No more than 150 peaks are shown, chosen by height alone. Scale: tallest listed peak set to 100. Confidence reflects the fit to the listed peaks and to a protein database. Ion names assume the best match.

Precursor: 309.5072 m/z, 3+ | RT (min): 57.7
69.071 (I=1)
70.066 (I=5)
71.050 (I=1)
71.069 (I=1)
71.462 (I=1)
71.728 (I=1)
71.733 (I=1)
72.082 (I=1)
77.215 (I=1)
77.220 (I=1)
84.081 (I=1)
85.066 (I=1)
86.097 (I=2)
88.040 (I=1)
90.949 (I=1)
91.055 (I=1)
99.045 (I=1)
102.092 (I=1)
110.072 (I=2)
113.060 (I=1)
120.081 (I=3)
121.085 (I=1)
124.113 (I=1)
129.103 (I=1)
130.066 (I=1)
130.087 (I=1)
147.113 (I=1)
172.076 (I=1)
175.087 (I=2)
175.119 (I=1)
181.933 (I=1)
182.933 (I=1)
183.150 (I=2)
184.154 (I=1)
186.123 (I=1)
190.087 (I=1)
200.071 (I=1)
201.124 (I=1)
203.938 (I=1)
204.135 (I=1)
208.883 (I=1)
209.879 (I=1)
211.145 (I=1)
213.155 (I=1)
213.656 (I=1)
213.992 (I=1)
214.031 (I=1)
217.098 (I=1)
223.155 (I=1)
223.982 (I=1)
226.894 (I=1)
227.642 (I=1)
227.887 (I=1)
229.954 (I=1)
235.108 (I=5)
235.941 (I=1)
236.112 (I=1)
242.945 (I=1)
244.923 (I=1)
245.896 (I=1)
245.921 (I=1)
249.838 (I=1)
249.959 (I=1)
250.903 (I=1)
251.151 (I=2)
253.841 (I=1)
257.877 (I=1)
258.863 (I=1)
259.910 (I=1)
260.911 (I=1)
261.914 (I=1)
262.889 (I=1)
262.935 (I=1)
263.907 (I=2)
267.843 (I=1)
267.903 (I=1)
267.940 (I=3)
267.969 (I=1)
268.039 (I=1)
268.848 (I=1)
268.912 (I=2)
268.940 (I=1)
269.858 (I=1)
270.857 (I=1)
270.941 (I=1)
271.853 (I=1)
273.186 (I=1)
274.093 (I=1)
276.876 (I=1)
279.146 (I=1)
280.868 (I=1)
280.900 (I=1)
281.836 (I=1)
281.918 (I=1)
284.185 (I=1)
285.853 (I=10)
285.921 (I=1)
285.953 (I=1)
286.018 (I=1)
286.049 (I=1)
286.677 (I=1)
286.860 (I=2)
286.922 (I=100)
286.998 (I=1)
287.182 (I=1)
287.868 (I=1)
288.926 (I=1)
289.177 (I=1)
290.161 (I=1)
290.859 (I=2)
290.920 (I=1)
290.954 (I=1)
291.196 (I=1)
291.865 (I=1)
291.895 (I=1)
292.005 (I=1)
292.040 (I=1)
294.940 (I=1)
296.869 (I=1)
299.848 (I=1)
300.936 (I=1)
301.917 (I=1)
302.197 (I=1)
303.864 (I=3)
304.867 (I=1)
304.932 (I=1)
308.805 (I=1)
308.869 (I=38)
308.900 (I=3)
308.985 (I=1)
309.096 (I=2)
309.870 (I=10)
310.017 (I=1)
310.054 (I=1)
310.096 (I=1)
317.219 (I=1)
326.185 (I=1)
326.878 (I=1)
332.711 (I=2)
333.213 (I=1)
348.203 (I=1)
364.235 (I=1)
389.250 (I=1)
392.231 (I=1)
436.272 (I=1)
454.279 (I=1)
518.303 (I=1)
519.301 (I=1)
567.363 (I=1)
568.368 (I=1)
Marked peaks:
| m/z | ion |
|---|---|
| 70.066 | Imm-P |
| 235.108 | a2 |
| 120.081 | Imm-F |
| 332.711 | y6^2+ |
| 86.097 | Imm-L/I |
| 110.072 | Imm-H |
| 84.081 | Imm-K-NH3 |
| 129.103 | y1-H2O |
| 454.279 | y4 |
| 317.219 | y3 |
| 567.363 | y5 |
| 204.135 | y2 |
| 147.113 | y1 |
| 88.040 | a1 |
| 130.087 | y1-NH3 |
| 236.112 | a2 isotope |
| 333.213 | y6^2+ isotope |
| 284.185 | y5^2+ |
| 227.642 | y4^2+ |
| 121.085 | Imm-F isotope |
| 186.123 | y2-H2O |
| 568.368 | y5 isotope |
| 71.069 | Imm-P isotope |
Best candidate: DFPLHLGK (confidence 90%)
Elemental formula: C44H67N11O11
Theoretical neutral mass: 925.5022 Da
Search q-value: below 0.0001
Taxon: Homo sapiens
Order taken from the database: D1-F2

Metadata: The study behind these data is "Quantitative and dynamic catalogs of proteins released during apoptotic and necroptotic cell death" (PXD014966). The sample was obtained from Homo sapiens. Sample conditions: treatment: vehicle (DMSO); time: 7 h; method: label-free. The sample was digested using trypsin. Acquired with HCD fragmentation.